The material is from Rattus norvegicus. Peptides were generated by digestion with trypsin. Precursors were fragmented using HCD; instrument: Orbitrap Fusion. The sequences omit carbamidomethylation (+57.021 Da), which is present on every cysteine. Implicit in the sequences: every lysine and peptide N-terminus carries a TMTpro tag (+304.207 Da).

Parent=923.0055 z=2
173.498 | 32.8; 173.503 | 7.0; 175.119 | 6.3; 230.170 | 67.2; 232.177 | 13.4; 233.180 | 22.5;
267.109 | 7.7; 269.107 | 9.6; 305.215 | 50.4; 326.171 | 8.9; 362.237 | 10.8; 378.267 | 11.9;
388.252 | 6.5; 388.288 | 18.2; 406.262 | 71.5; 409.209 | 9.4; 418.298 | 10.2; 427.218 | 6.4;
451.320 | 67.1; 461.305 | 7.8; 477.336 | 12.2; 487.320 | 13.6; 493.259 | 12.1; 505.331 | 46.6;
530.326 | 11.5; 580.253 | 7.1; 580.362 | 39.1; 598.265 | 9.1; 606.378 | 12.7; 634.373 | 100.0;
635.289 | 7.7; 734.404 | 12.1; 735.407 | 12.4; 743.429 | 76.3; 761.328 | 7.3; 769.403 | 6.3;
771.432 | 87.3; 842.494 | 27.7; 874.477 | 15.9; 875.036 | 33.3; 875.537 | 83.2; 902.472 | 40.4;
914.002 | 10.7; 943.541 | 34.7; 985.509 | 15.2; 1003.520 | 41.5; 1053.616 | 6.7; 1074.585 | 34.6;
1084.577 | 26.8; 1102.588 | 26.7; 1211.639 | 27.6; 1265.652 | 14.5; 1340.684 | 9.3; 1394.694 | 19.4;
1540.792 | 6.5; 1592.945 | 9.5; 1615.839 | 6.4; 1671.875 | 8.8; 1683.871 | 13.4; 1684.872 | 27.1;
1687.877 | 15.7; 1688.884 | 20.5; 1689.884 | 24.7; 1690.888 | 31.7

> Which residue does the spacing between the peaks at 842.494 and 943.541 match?
The gap equals 101.047 and corresponds to threonine (T), which has a residue mass of 101.048.

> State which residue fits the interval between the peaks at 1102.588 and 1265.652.
The observed gap, 163.064, agrees with the residue mass of tyrosine (Y), 163.063.

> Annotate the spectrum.
y1 451.320, y2 580.362, y3 743.429, y4 842.494, y5 943.541, y6 1074.585, y7 1211.639, y8 1340.684, b1 406.262, b2 505.331, b3 634.373, b4 771.432, b5 902.472, b6 1003.520, b7 1102.588, b8 1265.652, b9 1394.694, b2-H2O 487.320, b6-H2O 985.509, b6-H2O(2+) 493.259, b7-H2O 1084.577, a1 378.267, a2 477.336, a3 606.378, a5 874.477, p-H2O(2+) 914.002, int(EH) 267.109, int(HM) 269.107, cleaved tag 305.215

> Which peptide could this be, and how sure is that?
* TVEHMTVYEK [99%]

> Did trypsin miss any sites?
No site was missed.

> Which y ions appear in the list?
y1, y2, y3, y4, y5, y6, y7 and y8.

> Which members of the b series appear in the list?
b1, b2, b3, b4, b5, b6, b7, b8 and b9.

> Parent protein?
Glycerophosphocholine cholinephosphodiesterase ENPP6 (Enpp6, B0BND0), residues 292 to 301.